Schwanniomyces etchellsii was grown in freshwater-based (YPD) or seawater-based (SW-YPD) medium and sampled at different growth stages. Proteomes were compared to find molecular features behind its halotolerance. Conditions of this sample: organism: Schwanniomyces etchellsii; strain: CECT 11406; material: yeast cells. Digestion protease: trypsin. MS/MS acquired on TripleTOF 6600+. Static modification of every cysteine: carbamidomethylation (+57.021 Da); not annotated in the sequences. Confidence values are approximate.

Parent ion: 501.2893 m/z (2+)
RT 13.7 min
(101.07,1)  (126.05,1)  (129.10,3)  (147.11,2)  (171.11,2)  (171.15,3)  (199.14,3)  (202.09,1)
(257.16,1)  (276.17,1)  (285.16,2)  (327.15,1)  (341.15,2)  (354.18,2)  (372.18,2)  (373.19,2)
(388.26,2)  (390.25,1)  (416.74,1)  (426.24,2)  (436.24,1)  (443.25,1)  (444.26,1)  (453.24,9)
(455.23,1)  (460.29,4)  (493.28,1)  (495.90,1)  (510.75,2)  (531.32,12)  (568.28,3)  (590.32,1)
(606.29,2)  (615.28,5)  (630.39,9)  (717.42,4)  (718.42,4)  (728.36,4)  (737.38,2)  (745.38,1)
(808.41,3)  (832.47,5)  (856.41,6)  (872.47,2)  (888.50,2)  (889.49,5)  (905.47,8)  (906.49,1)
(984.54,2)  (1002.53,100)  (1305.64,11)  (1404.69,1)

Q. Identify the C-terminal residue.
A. Arginine (R)

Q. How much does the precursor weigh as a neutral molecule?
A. Applying (m/z − 1.00728) × 2 yields 1000.564 Da.

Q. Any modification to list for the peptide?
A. No.

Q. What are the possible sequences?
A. LGNSVAALTR (confidence 0.99)

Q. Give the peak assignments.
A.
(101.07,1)[?]  (126.05,1)[?]  (129.10,3)[?]  (147.11,2)[?]  (171.11,2)[b2]  (171.15,3)[?]  (199.14,3)[?]  (202.09,1)[?]
(257.16,1)[a3]  (276.17,1)[y2]  (285.16,2)[b3]  (327.15,1)[?]  (341.15,2)[?]  (354.18,2)[b4-H2O]  (372.18,2)[b4]  (373.19,2)[?]
(388.26,2)[?]  (390.25,1)[?]  (416.74,1)[?]  (426.24,2)[?]  (436.24,1)[y9-NH3²⁺]  (443.25,1)[?]  (444.26,1)[?]  (453.24,9)[b5-H2O]
(455.23,1)[?]  (460.29,4)[y4]  (493.28,1)[?]  (495.90,1)[?]  (510.75,2)[?]  (531.32,12)[y5]  (568.28,3)[?]  (590.32,1)[?]
(606.29,2)[?]  (615.28,5)[?]  (630.39,9)[y6]  (717.42,4)[y7]  (718.42,4)[?]  (728.36,4)[?]  (737.38,2)[?]  (745.38,1)[?]
(808.41,3)[?]  (832.47,5)[?]  (856.41,6)[?]  (872.47,2)[?]  (888.50,2)[y9]  (889.49,5)[?]  (905.47,8)[?]  (906.49,1)[?]
(984.54,2)[?]  (1002.53,100)[?]  (1305.64,11)[?]  (1404.69,1)[?]

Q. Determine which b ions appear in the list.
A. b2, b3 and b4.

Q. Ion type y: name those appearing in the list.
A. y2, y4, y5, y6, y7 and y9.

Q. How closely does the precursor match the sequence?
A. The expected m/z is 501.2905, making the error -2.5 ppm.